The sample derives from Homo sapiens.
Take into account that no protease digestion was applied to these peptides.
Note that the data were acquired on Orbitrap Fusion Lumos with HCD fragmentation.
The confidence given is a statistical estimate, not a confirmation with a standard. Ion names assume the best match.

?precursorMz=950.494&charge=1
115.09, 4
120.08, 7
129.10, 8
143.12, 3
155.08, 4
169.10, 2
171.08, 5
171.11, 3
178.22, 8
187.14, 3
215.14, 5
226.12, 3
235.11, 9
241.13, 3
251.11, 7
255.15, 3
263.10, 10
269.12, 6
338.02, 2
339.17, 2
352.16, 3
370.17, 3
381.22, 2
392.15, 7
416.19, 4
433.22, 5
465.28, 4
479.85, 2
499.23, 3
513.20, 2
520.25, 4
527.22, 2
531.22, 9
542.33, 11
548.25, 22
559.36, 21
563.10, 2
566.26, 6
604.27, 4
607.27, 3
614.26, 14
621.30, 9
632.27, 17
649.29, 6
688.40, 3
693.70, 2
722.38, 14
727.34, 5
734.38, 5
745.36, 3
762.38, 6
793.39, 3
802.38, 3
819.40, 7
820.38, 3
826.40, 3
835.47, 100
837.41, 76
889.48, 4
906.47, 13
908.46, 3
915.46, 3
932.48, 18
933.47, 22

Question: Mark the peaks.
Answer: immonium F at 120.08; y2-H2O at 171.11; internal TL-CO at 187.14; internal TL at 215.14; a2 at 235.11; b2 at 263.10; b3 at 392.15; internal FER at 433.22; a4 at 520.25; b4-NH3 at 531.22; y5-NH3 at 542.33; b4 at 548.25; y5 at 559.36; a5 at 621.30; b5-NH3 at 632.27; b5 at 649.29; y6 at 688.40; a6 at 734.38; b6-NH3 at 745.36; b6 at 762.38; b7-NH3 at 802.38; b7 at 819.40; y7 at 835.47; parent-H2O at 932.48; parent-NH3 at 933.47

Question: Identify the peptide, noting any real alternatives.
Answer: DFERTLGL
Posterior probability: 99%
Alternative assignments: -

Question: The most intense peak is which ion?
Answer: The peak at m/z 835.47 belongs to y7, i.e. the last 7 residues (FERTLGL), charge 1+.

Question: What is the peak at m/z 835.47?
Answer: What appears at m/z 835.47 is y7, namely the last 7 residues (FERTLGL), charge 1+.

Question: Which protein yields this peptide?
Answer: Dual specificity protein phosphatase 6 (DUSP6, Q16828), residues 342 to 349 (shared; other genes: 1).

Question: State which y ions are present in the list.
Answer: y5, y6 and y7.